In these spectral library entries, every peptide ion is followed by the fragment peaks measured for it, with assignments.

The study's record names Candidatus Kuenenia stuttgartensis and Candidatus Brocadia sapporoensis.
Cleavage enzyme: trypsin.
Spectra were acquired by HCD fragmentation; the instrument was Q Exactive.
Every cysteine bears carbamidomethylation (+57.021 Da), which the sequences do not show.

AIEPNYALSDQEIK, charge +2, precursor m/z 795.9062
110.072	13	?
120.081	6	?
129.103	22	y1-H2O
130.087	11	y1-NH3
136.076	15	immonium Y
143.119	52	?
147.113	15	y1
157.134	100	a2
167.082	8	?
175.120	9	?
184.108	9	internal PN-CO
185.092	4	?
185.129	53	b2
185.165	4	?
199.108	4	internal EP-CO
209.093	5	internal EP-H2O
212.104	55	internal PN
215.140	6	internal IE-CO
227.104	6	internal EP
242.187	46	y2-H2O
243.135	4	internal IE
250.119	9	internal NY-CO
258.110	5	internal QE
260.198	14	y2
270.183	32	?
278.115	4	internal NY
286.188	5	?
314.172	4	b3
323.136	23	?
330.148	4	?
349.152	5	internal NYA
369.250	16	?
371.233	4	y3-H2O
375.167	20	internal PNY
389.242	4	y3
401.183	7	?
429.175	8	?
446.205	15	internal PNYA
458.206	12	?
460.165	7	?
486.200	10	?
499.291	4	y4-H2O
500.275	8	y4-NH3
517.301	15	y4
530.295	15	?
557.238	8	?
559.291	5	internal PNYAL
573.253	9	?
583.242	5	?
617.327	5	?
632.326	11	y5
639.328	5	y11++
644.292	5	?
719.360	33	y6
832.444	29	y7
903.483	30	y8
1006.496	6	?
1007.496	11	?
1018.453	4	?
1066.546	21	y9
1108.532	5	?
1180.588	9	y10
1221.629	4	?
1277.642	18	y11
Reliability: 0.99

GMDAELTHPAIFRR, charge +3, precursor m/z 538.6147
112.088	3	immonium R-NH3
113.072	100	?
120.082	8	immonium F
129.103	13	?
130.086	4	?
136.076	8	?
141.066	4	?
147.113	4	?
157.109	3	y1-H2O
158.093	2	y1-NH3
159.077	9	internal DA-CO
161.075	46	a2
167.094	2	?
169.098	4	internal PA
173.093	3	internal AE-CO
173.129	8	?
175.120	34	y1
187.072	11	internal DA
187.145	4	internal LT-CO
189.070	23	b2
195.089	3	?
199.180	3	?
201.088	5	internal AE
201.124	5	?
211.121	3	internal TH-CO
215.140	5	internal LT
217.102	3	?
222.088	3	?
235.119	2	internal HP
239.115	9	internal TH
247.076	5	internal MD
288.143	3	?
301.062	2	?
304.097	16	b3
316.115	10	internal DAE
352.200	2	internal LTH
380.236	14	y6++
439.761	3	?
440.256	3	y7-NH3++
448.766	9	y7++
464.231	2	?
499.291	13	y8++
530.246	2	?
555.833	24	y9++
585.354	8	internal PAIFR
603.364	17	?
611.347	5	y10-H2O++
620.354	12	y10++
621.369	3	?
647.363	4	y11-NH3++
655.872	24	y11++
660.274	3	?
676.309	5	?
699.435	5	?
704.384	4	y12-H2O++
704.875	6	y12-NH3++
713.386	31	y12++
717.450	3	?
740.427	2	?
741.448	2	?
742.440	18	y6-NH3
759.466	21	y6
879.496	3	y7-NH3
980.548	2	y8-NH3
Reliability: 0.99

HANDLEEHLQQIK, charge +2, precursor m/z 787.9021
110.072	100	immonium H
120.081	13	?
129.103	61	y1-H2O
130.086	8	y1-NH3
136.076	12	?
136.086	8	?
138.066	7	?
147.113	10	y1
166.061	6	?
171.149	12	?
175.119	14	?
181.109	33	a2
199.109	5	?
199.144	10	?
201.124	5	?
209.104	80	b2
214.155	5	?
232.141	6	?
239.151	8	?
240.135	14	?
243.135	5	internal LE
257.161	6	?
260.198	8	y2
261.158	5	?
305.137	13	b3-H2O
323.147	5	b3
370.209	5	internal LQQ
370.249	6	y3-H2O
371.231	10	y3-NH3
438.175	15	b4
473.709	22	b8++
498.306	8	y4-H2O
499.290	9	y4-NH3
508.257	5	internal EHLQ
513.315	7	?
516.320	5	y4
530.252	9	b9++
551.263	6	b5
594.276	15	b10++
602.790	11	?
629.402	12	y5
636.313	6	?
649.797	5	b11-NH3++
658.310	11	b11++
680.302	7	b6
766.459	9	y6
769.392	6	?
779.400	6	precursor-NH3++
809.348	12	b7
819.399	6	?
851.385	5	?
890.426	12	?
895.501	8	y7
946.408	10	b8
979.467	7	?
1019.466	17	?
1059.487	6	b9
1118.536	13	?
1178.539	5	?
1187.564	6	b10
1247.637	5	?
1349.668	5	y11-NH3
1366.691	9	y11
1437.723	5	y12
Reliability: 0.99

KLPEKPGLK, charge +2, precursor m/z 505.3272
70.066	18	immonium P
72.082	7	?
72.109	7	?
73.048	3	?
74.061	4	?
84.045	5	immonium E-H2O
84.082	51	immonium K-NH3
85.012	3	?
86.097	31	immonium L/I
88.040	2	?
89.072	4	?
91.059	5	?
101.072	3	?
101.108	4	a1
102.056	3	immonium E
103.022	3	?
110.072	11	?
112.088	2	?
116.071	4	?
120.081	34	?
129.103	100	y1-H2O
130.087	11	y1-NH3
136.077	6	?
141.103	4	?
147.113	18	y1
149.010	5	?
155.082	2	?
167.056	5	?
173.093	2	?
175.087	2	?
175.120	6	?
183.078	2	?
183.115	3	?
191.119	9	?
196.047	2	?
197.166	6	?
219.114	4	?
224.177	3	b2-H2O
226.120	3	?
227.104	3	?
240.635	2	?
242.187	6	b2
244.131	4	?
244.166	6	?
260.199	5	y2
268.168	3	internal PGL
275.126	2	?
301.190	3	?
307.145	2	?
340.209	2	?
355.199	3	internal PEK
358.216	4	?
384.735	8	y7++
396.260	2	y4-H2O
400.988	2	?
414.273	16	y4
418.996	11	?
453.269	2	?
542.367	3	y5
574.361	6	?
622.356	2	internal PEKPGL
645.399	5	?
767.394	4	?
768.470	16	y7
Reliability: 0.99